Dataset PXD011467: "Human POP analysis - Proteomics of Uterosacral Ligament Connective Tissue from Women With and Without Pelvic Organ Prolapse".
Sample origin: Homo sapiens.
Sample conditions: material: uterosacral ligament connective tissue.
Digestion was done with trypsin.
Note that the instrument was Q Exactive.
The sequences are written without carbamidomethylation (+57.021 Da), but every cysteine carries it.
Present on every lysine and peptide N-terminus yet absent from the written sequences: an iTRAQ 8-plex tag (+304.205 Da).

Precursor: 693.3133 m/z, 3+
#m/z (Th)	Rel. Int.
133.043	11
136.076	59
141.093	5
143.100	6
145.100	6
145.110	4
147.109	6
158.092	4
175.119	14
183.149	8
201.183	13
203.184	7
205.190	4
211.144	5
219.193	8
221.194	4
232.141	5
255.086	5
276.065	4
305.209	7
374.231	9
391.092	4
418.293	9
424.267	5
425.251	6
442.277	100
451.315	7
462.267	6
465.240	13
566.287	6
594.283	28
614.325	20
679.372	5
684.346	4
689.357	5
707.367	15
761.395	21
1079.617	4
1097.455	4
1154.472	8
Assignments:
| m/z | ion |
|---|---|
| 133.04 | immonium C(cam) |
| 136.08 | immonium Y |
| 158.09 | y1-NH3 |
| 175.12 | y1 |
| 183.15 | internal PL-CO |
| 211.14 | internal PL |
| 232.14 | y2 |
| 276.07 | internal CD |
| 391.09 | internal CDD |
| 424.27 | y4-H2O |
| 425.25 | y4-NH3 |
| 442.28 | y4 |
| 465.24 | b1 |
| 566.29 | a2 |
| 594.28 | b2 |
| 614.33 | y6 |
| 679.37 | a3 |
| 689.36 | b3-H2O |
| 707.37 | b3 |
| 761.40 | y7 |
| 1097.46 | b6 |
| 1154.47 | b7 |
Top hit: CELCDDGYFGDPLGR (99%)
Mods: only the fixed ones
Matched intensity: 75%
Cleavages seen: 10 of 14
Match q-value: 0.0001
Protein: Laminin subunit gamma-1 (LAMC1, P11047)
Position in protein: 804-818
Species: Homo sapiens
Measured neutral mass: 2076.918 Da
Order not shown by the fragments: C4-D6, G10-D11, P12-L13